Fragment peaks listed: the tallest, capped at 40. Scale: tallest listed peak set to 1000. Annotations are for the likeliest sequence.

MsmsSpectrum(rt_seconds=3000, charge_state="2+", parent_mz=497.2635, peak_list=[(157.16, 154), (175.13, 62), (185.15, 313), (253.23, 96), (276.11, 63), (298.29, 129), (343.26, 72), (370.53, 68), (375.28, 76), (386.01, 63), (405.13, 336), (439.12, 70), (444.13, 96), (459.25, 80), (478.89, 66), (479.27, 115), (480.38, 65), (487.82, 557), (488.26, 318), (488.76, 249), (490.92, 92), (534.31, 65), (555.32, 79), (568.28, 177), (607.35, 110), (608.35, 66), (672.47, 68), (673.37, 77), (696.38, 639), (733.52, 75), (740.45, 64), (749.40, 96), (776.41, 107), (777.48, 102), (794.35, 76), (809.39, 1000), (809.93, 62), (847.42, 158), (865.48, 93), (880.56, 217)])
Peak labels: 276.11 [y2 +EK] | 439.12 [y3 +Y] | 568.28 [y4 +E] | 696.38 [y5 +Q] | 809.39 [y6 +I] | 405.13 [y6++] | 880.56 [y7 +A] | 185.15 [b2 +LA] | 298.29 [b3 +I] | 555.32 [b5 +QE] | 847.42 [b7 +YE] | 157.16 [a2] | 487.82 [precursor-H2O++]
Putative peptide: LAIQEYEK
Estimated probability: 0.99
Modifications: none | Calculated mass: 992.5179 Da | Mass error: -5.4 ppm | Cleavages seen: 7 of 7 | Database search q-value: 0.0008 | Protein match: J domain-containing protein (AB1Y20_011259, A0AB34IM25) | Protein's organism: Prymnesium parvum | Measured neutral mass: 992.512 Da | Order not shown by the fragments: none

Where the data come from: Species: Prymnesium parvum. Recorded for this sample: strain: 12B1; material: lyophilized cell pellet; extract: tryptic peptides (urea/SDS lysate). The digestion used trypsin. Instrument = Orbitrap Fusion; fragmentation = CID. The fragment scans are low resolution (about ±0.5 m/z).